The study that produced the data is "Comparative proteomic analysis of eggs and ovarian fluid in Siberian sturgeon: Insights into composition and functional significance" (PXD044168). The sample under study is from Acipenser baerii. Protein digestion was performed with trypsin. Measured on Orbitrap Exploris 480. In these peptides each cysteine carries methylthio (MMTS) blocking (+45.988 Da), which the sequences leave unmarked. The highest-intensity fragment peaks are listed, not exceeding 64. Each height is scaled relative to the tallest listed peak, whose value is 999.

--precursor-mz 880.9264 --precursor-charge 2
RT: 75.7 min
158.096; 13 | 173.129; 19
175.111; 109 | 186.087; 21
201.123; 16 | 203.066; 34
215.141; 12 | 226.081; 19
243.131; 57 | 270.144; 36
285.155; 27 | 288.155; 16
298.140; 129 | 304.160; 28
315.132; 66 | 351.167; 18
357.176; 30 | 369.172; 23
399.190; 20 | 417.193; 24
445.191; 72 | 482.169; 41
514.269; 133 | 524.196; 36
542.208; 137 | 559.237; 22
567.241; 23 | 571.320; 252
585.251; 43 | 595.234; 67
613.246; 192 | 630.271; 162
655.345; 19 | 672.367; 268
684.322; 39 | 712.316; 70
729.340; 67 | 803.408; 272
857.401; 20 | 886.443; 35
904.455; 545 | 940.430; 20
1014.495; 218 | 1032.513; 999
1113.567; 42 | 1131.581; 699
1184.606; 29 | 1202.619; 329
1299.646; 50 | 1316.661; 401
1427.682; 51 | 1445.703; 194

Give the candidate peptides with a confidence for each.
N(deam)SIENAVQTMTGPLER - 0.98

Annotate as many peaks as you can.
173.129 = int(SI-CO), 186.087 = int(NA), 201.123 = int(SI), 203.066 = b2, 285.155 = int(NAV), 288.155 = a3, 298.140 = b3-H2O, 304.160 = y2, 315.132 = int(ENA), 357.176 = int(IEN), 445.191 = b4, 542.208 = b5-NH3, 559.237 = b5, 571.320 = y5, 613.246 = b6-NH3, 630.271 = b6, 655.345 = y6-NH3, 672.367 = y6, 712.316 = b7-NH3, 729.340 = b7, 803.408 = y7, 857.401 = b8, 886.443 = y8-H2O, 904.455 = y8, 940.430 = b9-H2O, 1014.495 = y9-H2O, 1032.513 = y9, 1113.567 = y10-H2O, 1131.581 = y10, 1184.606 = y11-H2O, 1202.619 = y11, 1299.646 = y12-NH3, 1316.661 = y12, 1427.682 = y13-H2O, 1445.703 = y13

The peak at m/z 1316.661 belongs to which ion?
The peak at m/z 1316.661 is y12: the last 12 residues (NAVQTMTGPLER), charge 1+.

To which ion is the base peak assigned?
m/z 1032.513 represents y9, namely the last 9 residues (QTMTGPLER), charge 1+.

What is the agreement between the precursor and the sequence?
theoretical_mz=880.9278; error=-1.6 ppm.

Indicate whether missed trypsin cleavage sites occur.
No missed cleavages.